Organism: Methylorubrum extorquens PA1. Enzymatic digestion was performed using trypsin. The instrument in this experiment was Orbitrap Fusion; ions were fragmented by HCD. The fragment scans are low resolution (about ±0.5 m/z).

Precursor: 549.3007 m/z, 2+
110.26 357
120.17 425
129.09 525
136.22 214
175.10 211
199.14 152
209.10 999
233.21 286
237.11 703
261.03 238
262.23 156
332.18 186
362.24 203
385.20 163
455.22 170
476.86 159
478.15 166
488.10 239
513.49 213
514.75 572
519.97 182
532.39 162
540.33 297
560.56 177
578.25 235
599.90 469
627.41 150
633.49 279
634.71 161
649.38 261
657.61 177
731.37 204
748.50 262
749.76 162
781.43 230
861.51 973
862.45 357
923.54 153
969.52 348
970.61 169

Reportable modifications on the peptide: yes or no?
No modifications to list.

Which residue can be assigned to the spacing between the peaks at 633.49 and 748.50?
Delta = 115.01; match: aspartate (D) (residue mass 115.03).

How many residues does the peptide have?
It has 11 residues.

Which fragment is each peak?
129.09	y1-H2O
209.10	a2
237.11	b2
332.18	b3-H2O
362.24	y4
540.33	precursor-H2O^2+
578.25	b5
633.49	y7
731.37	y8-NH3
748.50	y8
861.51	y9
862.45	y9 iso1
923.54	a10

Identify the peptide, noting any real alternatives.
HVIDLGTGTGK
Confidence in the match: 0.99

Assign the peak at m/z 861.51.
m/z 861.51 = y9; the last 9 residues (IDLGTGTGK), charge 1+.